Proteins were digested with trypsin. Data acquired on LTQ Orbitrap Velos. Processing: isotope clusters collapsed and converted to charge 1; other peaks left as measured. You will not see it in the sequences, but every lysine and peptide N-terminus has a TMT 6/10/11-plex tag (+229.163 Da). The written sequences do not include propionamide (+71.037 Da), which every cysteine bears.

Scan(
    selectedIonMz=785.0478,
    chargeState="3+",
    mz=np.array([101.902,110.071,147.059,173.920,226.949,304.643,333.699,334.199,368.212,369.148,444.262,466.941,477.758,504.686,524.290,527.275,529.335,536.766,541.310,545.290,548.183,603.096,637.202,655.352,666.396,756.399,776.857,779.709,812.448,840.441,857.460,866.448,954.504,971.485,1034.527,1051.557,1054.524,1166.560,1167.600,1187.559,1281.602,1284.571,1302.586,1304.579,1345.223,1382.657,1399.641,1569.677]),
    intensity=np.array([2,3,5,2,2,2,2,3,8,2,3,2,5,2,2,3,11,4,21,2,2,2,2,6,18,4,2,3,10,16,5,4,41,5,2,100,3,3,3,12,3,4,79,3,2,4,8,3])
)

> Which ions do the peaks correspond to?
y4 444.262
y5 541.310
y6 655.352
y7 756.399
y8 857.460
y9 954.504
y9^2 477.758
y10 1051.557
y12 1281.602
y13 1382.657
b2 529.335
b3 666.396
b3^2 333.699
b4 840.441
b5 971.485
b6^2 536.766
b7 1187.559
b8 1302.586
b9 1399.641
y5-NH3 524.290
y10-NH3 1034.527
b6-H2O 1054.524
b8-H2O 1284.571
a4 812.448
immonium H 110.071

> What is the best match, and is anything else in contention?
WLHCMTDDPPTTNPPTAR (99%)